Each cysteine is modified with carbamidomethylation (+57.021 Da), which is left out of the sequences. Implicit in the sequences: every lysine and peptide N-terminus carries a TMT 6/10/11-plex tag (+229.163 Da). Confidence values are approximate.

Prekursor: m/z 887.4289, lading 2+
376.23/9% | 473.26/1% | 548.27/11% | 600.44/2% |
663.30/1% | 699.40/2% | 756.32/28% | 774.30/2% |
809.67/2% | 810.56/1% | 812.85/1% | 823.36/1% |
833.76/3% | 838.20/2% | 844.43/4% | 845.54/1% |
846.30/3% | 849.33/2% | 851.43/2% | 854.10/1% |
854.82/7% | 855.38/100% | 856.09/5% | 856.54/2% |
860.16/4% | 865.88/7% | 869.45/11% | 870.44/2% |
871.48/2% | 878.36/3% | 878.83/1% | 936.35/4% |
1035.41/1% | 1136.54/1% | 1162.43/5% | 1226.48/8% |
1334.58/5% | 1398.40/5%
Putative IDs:
1. CM[+15.9949]TTVSWDGDK - 90%
PTMs: oxidation on M2 | Explained intensity: 17% | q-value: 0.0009 | Observed mass: 1772.843 Da | Residues whose order the peaks leave open: C1-V5, S6-W7, G9-D10
Annotated peaks: y1 = 376.23, y3 = 548.27, y4 = 663.30, b5 = 838.20, precursor-H2O^2 = 878.36, y6 = 936.35, b8 = 1226.48, b10 = 1398.40

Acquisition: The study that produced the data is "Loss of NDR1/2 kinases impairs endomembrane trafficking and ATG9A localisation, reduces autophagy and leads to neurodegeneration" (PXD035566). The sample material stems from Mus musculus. Conditions of this sample: strain: C57BL/6J background; material: hippocampus; time: postnatal day 20; extract: total proteome (phospho-enrichment flow-through), high-pH reversed-phase fraction; tmt mix: 5 control and 5 Ndr1/2 double knockout hippocampi; fraction: high-pH fraction 4. Enzymatic digestion was performed using trypsin. The spectra come from Orbitrap Eclipse, and fragmentation was by CID. Low-resolution MS/MS; allow 0.5 m/z on fragment masses.